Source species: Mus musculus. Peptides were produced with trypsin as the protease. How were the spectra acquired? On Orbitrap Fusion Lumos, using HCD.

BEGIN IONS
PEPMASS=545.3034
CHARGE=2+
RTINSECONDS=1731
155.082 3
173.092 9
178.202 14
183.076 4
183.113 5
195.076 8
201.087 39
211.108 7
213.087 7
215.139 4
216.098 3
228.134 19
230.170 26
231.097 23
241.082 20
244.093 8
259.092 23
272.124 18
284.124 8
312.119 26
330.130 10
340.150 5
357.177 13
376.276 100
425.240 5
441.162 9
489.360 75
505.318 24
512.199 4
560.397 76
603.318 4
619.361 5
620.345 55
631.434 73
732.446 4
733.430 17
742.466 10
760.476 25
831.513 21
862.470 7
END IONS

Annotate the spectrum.
376.276 y1 +K[TMT6plex]
489.360 y2 +L
560.397 y3 +A
631.434 y4 +A
760.476 y5 +E
831.513 y6 +A
259.092 b2 +EE
330.130 b3 +A
742.466 y5-H2O
241.082 b2-H2O
312.119 b3-H2O
441.162 b4-H2O
512.199 b5-H2O
231.097 a2
173.092 internal-EA-CO
183.076 internal-EA-H2O
201.087 internal-EA
272.124 internal-AEA
230.170 cleaved tag

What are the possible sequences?
* EEAEAALK[TMT6plex] (prob. 99%)

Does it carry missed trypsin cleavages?
No missed cleavages.

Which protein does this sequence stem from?
Regulator of microtubule dynamics protein 3 (Rmdn3, Q3UJU9), residues 307 to 314.

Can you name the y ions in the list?
y1, y2, y3, y4, y5 and y6.